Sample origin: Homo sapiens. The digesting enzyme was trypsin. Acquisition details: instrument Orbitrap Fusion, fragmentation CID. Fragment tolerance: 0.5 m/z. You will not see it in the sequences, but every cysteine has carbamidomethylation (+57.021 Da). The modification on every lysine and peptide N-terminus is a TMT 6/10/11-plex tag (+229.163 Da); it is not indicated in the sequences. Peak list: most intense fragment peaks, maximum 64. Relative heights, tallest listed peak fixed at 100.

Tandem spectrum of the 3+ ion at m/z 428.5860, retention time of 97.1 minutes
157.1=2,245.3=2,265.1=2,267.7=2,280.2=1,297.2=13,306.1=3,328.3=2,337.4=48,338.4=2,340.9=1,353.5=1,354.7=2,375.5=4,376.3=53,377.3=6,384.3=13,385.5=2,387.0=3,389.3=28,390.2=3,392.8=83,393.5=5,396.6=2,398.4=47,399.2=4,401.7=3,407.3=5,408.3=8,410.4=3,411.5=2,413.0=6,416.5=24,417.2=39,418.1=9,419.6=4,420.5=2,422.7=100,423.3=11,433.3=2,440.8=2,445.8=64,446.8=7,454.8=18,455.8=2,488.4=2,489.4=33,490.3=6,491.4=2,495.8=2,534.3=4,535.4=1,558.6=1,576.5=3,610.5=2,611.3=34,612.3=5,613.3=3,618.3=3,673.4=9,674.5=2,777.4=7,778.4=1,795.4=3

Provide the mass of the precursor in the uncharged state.
1282.736 Da. Working: subtract the proton mass 1.00728 from the m/z, then multiply by 3.

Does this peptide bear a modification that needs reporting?
Yes, record oxidation on M3.

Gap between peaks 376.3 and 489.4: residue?
Gap of 113.1 observed, consistent with residue mass 113.1 for leucine or isoleucine (L/I).

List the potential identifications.
FSM[+15.9949]PSLK
How sure: 99%

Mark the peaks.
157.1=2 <none>,245.3=2 <none>,265.1=2 <none>,267.7=2 <none>,280.2=1 <none>,297.2=13 <none>,306.1=3 <none>,328.3=2 <none>,337.4=48 <y4++>,338.4=2 <none>,340.9=1 <none>,353.5=1 <none>,354.7=2 <none>,375.5=4 <none>,376.3=53 <y1>,377.3=6 <none>,384.3=13 <none>,385.5=2 <none>,387.0=3 <none>,389.3=28 <b5-H2O++>,390.2=3 <none>,392.8=83 <none>,393.5=5 <none>,396.6=2 <none>,398.4=47 <b5++>,399.2=4 <none>,401.7=3 <none>,407.3=5 <none>,408.3=8 <none>,410.4=3 <none>,411.5=2 <none>,413.0=6 <none>,416.5=24 <none>,417.2=39 <none>,418.1=9 <none>,419.6=4 <none>,420.5=2 <none>,422.7=100 <parent-H2O+++>,423.3=11 <none>,433.3=2 <none>,440.8=2 <none>,445.8=64 <none>,446.8=7 <none>,454.8=18 <none>,455.8=2 <none>,488.4=2 <none>,489.4=33 <y2>,490.3=6 <y2 isotope>,491.4=2 <none>,495.8=2 <none>,534.3=4 <none>,535.4=1 <none>,558.6=1 <none>,576.5=3 <y3>,610.5=2 <none>,611.3=34 <b3>,612.3=5 <b3 isotope>,613.3=3 <none>,618.3=3 <none>,673.4=9 <y4>,674.5=2 <y4 isotope>,777.4=7 <b5-H2O>,778.4=1 <b5-H2O isotope>,795.4=3 <b5>